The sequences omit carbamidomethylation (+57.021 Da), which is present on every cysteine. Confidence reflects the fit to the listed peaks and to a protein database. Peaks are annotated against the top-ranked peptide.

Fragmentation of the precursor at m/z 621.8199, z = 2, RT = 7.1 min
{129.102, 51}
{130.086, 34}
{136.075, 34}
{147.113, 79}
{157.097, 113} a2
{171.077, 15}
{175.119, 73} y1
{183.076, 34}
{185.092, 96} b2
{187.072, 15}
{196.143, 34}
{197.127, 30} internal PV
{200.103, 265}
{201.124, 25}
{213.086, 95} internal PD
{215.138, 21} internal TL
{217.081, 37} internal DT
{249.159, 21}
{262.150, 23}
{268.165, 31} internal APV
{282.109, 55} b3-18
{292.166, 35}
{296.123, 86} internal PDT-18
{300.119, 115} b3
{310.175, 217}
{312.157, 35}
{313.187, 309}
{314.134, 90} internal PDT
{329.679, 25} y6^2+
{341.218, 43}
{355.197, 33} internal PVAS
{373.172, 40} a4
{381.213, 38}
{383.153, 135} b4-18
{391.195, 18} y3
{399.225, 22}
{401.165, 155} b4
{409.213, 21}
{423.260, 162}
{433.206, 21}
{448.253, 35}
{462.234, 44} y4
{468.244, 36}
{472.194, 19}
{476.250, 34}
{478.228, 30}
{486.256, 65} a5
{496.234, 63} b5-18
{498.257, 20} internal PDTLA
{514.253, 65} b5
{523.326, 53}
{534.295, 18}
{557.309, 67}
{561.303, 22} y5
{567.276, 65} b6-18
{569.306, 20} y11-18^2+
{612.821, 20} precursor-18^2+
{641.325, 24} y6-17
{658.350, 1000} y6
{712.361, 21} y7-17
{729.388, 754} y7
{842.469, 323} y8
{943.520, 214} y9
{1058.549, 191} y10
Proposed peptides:
* SPDTLAPVASER (secure, 99%)
Mods: none | Elemental formula: C52H87N15O20 | Intensity explained: 70% | Bond coverage: 9 of 11 | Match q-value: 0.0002 | Residues whose order the peaks leave open: S1-P2, S10-E11

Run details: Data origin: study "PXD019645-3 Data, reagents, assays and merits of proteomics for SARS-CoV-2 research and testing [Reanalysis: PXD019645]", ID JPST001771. Cell lysates digested, peptides fractionated into many fractions (possibly stable isotope labelled), analysed by LC-MS/MS on an Orbitrap Fusion Lumos; reanalysed with MaxQuant. Sample details: material: cells. Cleaved with trypsin. The mass spectrometer used for acquisition was Orbitrap Fusion Lumos.